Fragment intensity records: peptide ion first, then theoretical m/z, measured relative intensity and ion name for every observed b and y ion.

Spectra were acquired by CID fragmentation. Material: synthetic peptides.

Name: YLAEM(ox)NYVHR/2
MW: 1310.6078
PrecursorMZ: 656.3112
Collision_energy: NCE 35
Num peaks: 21
277.155 10 b2
312.178 15 y2
348.192 5 b3
411.246 14 y3
418.198 5 y6++
477.234 7 b4
482.719 21 y7++
518.237 52 y8++
569.255 3 b9++
574.310 30 y4
574.779 30 y9++
624.270 100 b5
688.353 10 y5
738.313 9 b6
835.388 19 y6
901.376 5 b7
964.431 14 y7
1000.444 4 b8
1035.468 32 y8
1137.503 11 b9
1148.552 1 y9

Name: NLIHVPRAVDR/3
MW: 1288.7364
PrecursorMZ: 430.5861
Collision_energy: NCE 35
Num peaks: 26
175.119 7 y1
195.111 1 y3++
228.134 17 b2
239.642 1 b4++
289.176 1 b5++
290.146 1 y2
308.680 1 y5++
337.703 1 b6++
341.218 17 b3
357.206 12 y6++
389.214 1 y3
406.741 19 y7++
415.753 2 b7++
451.272 1 b8++
460.251 1 y4
475.270 72 y8++
478.277 3 b4
500.806 1 b9++
531.812 100 y9++
558.320 10 b10++
577.346 3 b5
588.354 5 y10++
616.353 1 y5
674.398 1 b6
713.405 1 y6
830.500 1 b7

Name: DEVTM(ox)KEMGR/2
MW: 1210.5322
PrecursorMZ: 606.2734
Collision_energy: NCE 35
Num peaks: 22
175.119 1 y1
232.140 6 y2
245.077 25 b2
310.663 2 y5++
344.145 12 b3
363.181 24 y3
384.181 5 y6++
434.704 33 y7++
445.193 12 b4
484.239 94 y8++
490.707 1 b8++
492.223 35 y4
548.760 100 y9++
592.228 8 b5
620.318 31 y5
720.323 3 b6
767.354 23 y6
849.366 14 b7
868.402 42 y7
967.470 15 y8
980.406 3 b8
1037.428 4 b9

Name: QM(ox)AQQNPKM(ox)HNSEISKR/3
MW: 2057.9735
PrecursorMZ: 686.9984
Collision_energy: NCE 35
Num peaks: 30
252.169 1 y4++
276.101 2 b2
347.138 6 b3
390.246 2 y3
417.227 9 y7++
475.197 2 b4
485.757 13 y8++
503.330 23 y4
545.244 2 b9++
559.275 36 y9++
603.255 1 b5
623.322 12 y10++
632.373 6 y5
670.795 25 b11++
671.848 100 y11++
714.311 4 b12++
717.298 6 b6
719.405 15 y6
728.870 46 y12++
778.833 7 b13++
792.899 28 y13++
833.448 18 y7
835.375 2 b14++
878.891 4 b15++
892.447 86 y15++
942.938 29 b16++
970.506 12 y8
1089.482 1 b9
1117.542 8 y9
1340.583 1 b11

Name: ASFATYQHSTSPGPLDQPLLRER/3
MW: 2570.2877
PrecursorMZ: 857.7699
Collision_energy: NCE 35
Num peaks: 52
287.177 1 y4++
304.162 3 y2
306.145 1 b3
377.182 1 b4
392.245 6 y6++
453.709 2 b8++
456.275 51 y7++
460.263 6 y3
478.230 3 b5
497.225 4 b9++
570.330 4 y9++
573.347 5 y4
591.265 3 b11++
618.857 9 y10++
641.293 7 b6
647.367 11 y11++
668.302 6 b13++
686.431 9 y5
695.894 42 y12++
739.410 20 y13++
769.352 13 b7
773.370 8 b15++
783.484 28 y6
789.934 39 y14++
833.450 100 y15++
901.979 82 y16++
906.410 11 b8
911.542 26 y7
943.439 6 b18++
966.008 40 y17++
993.442 7 b9
1026.569 2 y8
1047.540 58 y18++
1056.523 3 b20++
1094.490 4 b10
1098.064 48 y19++
1133.582 29 y20++
1134.574 11 b21++
1139.653 5 y9
1181.522 10 b11
1199.095 7 b22++
1207.117 12 y21++
1236.706 3 y10
1250.633 3 y22++
1278.575 1 b12
1335.596 2 b13
1390.780 1 y12
1477.812 1 y13
1545.733 1 b15
1578.860 1 y14
1660.760 15 b16
1788.819 3 b17

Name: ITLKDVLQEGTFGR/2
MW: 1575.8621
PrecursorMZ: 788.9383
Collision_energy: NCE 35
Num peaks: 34
232.140 1 y2
328.223 1 b3
379.209 6 y3
392.252 1 b7++
454.235 1 y8++
456.282 10 b8++
456.318 10 b4
480.257 8 y4
503.769 1 y9++
537.278 34 y5
549.314 2 b10++
561.283 1 y10++
571.345 17 b5
599.838 20 b11++
625.330 40 y11++
666.321 30 y6
670.413 24 b6
673.372 5 b12++
681.872 43 y12++
701.882 1 b13++
732.396 31 y13++
783.497 1 b7
794.379 11 y7
907.463 59 y8
911.556 10 b8
1006.532 43 y9
1040.599 14 b9
1097.620 4 b10
1121.559 100 y10
1198.668 19 b11
1249.654 12 y11
1345.736 4 b12
1362.738 7 y12
1402.758 3 b13

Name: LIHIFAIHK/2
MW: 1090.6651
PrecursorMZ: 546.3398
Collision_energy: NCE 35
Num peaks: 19
227.175 2 b2
239.163 1 b4++
284.172 4 y2
348.216 1 b6++
364.234 19 b3
397.256 2 y3
433.256 100 y7++
468.293 5 y4
473.287 6 b8++
477.318 9 b4
489.798 6 y8++
615.361 22 y5
624.387 4 b5
695.424 5 b6
728.445 20 y6
808.508 7 b7
865.504 12 y7
945.567 8 b8
978.588 1 y8

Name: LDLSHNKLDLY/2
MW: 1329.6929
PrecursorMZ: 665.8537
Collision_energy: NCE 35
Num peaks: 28
229.118 6 b2
295.165 12 y2
326.189 1 y5++
340.672 1 b6++
342.202 3 b3
383.211 3 y6++
404.719 5 b7++
410.192 2 y3
429.234 2 b4
451.740 14 y7++
461.261 20 b8++
495.256 8 y8++
518.775 28 b9++
523.276 2 y4
551.798 34 y9++
566.293 24 b5
575.317 100 b10++
609.312 8 y10++
651.371 6 y5
680.336 4 b6
765.414 11 y6
808.431 18 b7
902.473 9 y7
921.515 18 b8
989.505 7 y8
1036.542 25 b9
1102.589 1 y9
1149.626 9 b10

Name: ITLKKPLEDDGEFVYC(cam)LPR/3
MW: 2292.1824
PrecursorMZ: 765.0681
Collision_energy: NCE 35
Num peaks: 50
215.139 1 b2
272.172 6 y2
273.147 1 y4++
328.223 1 b3
341.237 1 b6++
354.679 4 y5++
385.256 6 y3
404.213 1 y6++
456.318 2 b4
462.300 1 b8++
477.747 2 y7++
519.813 12 b9++
542.268 1 y8++
545.286 25 y4
577.327 21 b10++
584.413 5 b5
605.838 4 b11++
628.292 2 y10++
670.359 33 b12++
681.466 1 b6
685.806 2 y11++
708.350 100 y5
743.893 22 b13++
750.327 8 y12++
793.427 37 b14++
794.550 11 b7
807.418 50 y6
855.396 7 y14++
874.959 13 b15++
919.443 12 y15++
923.592 4 b8
954.487 48 y7
954.974 48 b16++
983.491 10 y16++
1038.619 3 b9
1040.033 22 y17++
1060.043 1 b18++
1083.529 6 y8
1140.551 16 y9
1153.646 2 b10
1210.668 1 b11
1255.578 6 y10
1339.710 5 b12
1370.604 2 y11
1486.779 1 b13
1499.647 1 y12
1585.847 1 b14
1612.731 1 y13
1709.784 1 y14
1748.911 1 b15

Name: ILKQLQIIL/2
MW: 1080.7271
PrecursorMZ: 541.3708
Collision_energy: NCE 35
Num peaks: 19
227.175 19 b2
242.168 6 b4++
245.186 34 y2
355.270 8 b3
358.270 11 y3
362.739 3 b6++
419.281 47 b7++
475.823 100 b8++
483.329 7 b4
484.829 16 y8++
486.329 33 y4
596.413 36 b5
599.413 2 y5
724.472 28 b6
727.471 5 y6
837.556 84 b7
855.566 33 y7
950.640 11 b8
968.650 3 y8

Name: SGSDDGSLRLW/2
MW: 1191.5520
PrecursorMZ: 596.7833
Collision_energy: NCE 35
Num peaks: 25
205.097 27 y1
232.093 4 b3
318.181 45 y2
337.703 1 y5++
347.120 10 b4
366.214 1 y6++
438.196 6 b9++
462.147 27 b5
474.282 53 y3
481.241 8 y8++
494.738 19 b10++
519.168 5 b6
524.757 21 y9++
553.267 6 y10++
587.366 100 y4
606.200 2 b7
674.398 19 y5
719.284 10 b8
731.420 59 y6
846.447 29 y7
875.385 72 b9
961.474 15 y8
988.469 78 b10
1048.506 4 y9
1105.527 1 y10

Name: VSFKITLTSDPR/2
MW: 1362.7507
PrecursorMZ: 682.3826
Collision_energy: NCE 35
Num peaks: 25
272.172 67 y2
334.176 1 b3
338.705 1 b6++
387.199 2 y3
395.209 1 y7++
395.247 1 b7++
462.271 3 b4
474.231 3 y4
489.287 1 b9++
515.798 4 y9++
575.278 18 y5
575.355 18 b5
589.332 7 y10++
632.848 6 y11++
676.403 4 b6
688.362 6 y6
789.410 23 y7
789.487 23 b7
890.535 4 b8
902.494 13 y8
977.567 3 b9
1030.589 3 y9
1092.594 100 b10
1177.658 1 y10
1189.646 3 b11